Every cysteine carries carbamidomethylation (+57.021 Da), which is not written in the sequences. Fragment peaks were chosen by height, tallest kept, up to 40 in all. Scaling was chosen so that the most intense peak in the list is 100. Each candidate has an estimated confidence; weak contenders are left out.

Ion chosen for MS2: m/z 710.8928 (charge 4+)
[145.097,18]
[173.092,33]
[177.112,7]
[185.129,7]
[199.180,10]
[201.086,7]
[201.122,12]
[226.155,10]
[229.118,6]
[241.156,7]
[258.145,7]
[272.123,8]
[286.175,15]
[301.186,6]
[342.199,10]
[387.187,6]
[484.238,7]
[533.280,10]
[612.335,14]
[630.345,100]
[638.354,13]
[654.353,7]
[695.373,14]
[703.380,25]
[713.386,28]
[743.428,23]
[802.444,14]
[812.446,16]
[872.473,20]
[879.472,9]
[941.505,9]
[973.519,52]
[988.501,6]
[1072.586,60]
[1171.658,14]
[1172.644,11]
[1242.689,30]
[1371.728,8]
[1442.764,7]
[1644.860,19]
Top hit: TALLDAAGVASLLTTAEAVVTEIPKEEK 99%
Modifications: none; Monoisotopic mass: 2839.5430 Da; Mass error: -0.3 ppm; Explained intensity: 84%; Order not fixed by the main ion series: T1-A2, L4-G8, A10-L12, P24-K28
Ion assignments:
* 630.345 = y5
* 743.428 = y6
* 872.473 = y7
* 973.519 = y8
* 1072.586 = y9
* 1171.658 = y10
* 1242.689 = y11
* 1371.728 = y12
* 1442.764 = y13
* 1644.860 = y15
* 879.472 = y16^2
* 173.092 = b2
* 286.175 = b3
* 713.386 = b8
* 812.446 = b9
* 258.145 = y2-H2O
* 387.187 = y3-H2O
* 612.335 = y5-H2O
* 638.354 = b7-H2O
* 695.373 = b8-H2O
* 145.097 = a2
* 185.129 = internal AL
* 201.086 = internal AE
* 201.122 = internal SL
* 226.155 = internal PK
* 229.118 = internal LD
* 272.123 = internal AEA
* 342.199 = internal LLD
* 484.238 = internal PKEE

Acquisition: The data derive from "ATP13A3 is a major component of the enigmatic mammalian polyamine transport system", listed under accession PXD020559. Source organism: Cricetulus griseus. Conditions of this sample: strain: CHO cells; material: cells; extract: membrane fraction. The proteins had been digested by trypsin. Spectra were acquired on Q Exactive HF. Fragment m/z values are singly charged equivalents where a charge could be assigned, and as recorded otherwise.